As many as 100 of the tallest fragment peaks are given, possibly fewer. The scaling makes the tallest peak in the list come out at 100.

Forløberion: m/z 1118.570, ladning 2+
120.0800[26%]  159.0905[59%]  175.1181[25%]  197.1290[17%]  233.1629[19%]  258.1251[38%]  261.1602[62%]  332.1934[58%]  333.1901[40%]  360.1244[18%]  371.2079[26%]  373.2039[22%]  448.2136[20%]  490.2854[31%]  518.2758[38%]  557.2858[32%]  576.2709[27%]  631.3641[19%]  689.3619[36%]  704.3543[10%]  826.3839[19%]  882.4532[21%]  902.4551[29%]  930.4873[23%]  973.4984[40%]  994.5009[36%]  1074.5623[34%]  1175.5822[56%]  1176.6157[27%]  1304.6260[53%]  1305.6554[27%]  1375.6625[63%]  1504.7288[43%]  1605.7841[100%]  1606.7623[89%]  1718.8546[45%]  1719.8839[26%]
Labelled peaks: 175.1181 y1 +R, 333.1901 y3 +AS, 448.2136 y4 +D, 576.2709 y5 +Q, 689.3619 y6 +L, 902.4551 y8 +NV, 973.4984 y9 +A, 1074.5623 y10 +T, 1175.5822 y11 +T, 1304.6260 y12 +E, 1375.6625 y13 +A, 1504.7288 y14 +E, 1605.7841 y15 +T, 1718.8546 y16 +I, 261.1602 b2 +FL, 332.1934 b3 +A, 518.2758 b4 +W, 631.3641 b5 +I, 233.1629 a2, 258.1251 int(AW), 371.2079 int(LAW), 120.0800 imm. F, 159.0905 imm. W
Best candidate: FLAWITEAETTANVLQDASR - high, 90%
Elemental formula: C99H154N26O33 | Explained intensity: 71% | Backbone bonds with an ion: 16 of 19 | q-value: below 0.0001 | Source protein: Dystrophin (Dmd, P11530) | Species: Rattus norvegicus

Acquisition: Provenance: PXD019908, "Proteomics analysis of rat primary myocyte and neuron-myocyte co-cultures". Sample origin: Rattus norvegicus. Digested with trypsin. Which instrument? Q Exactive.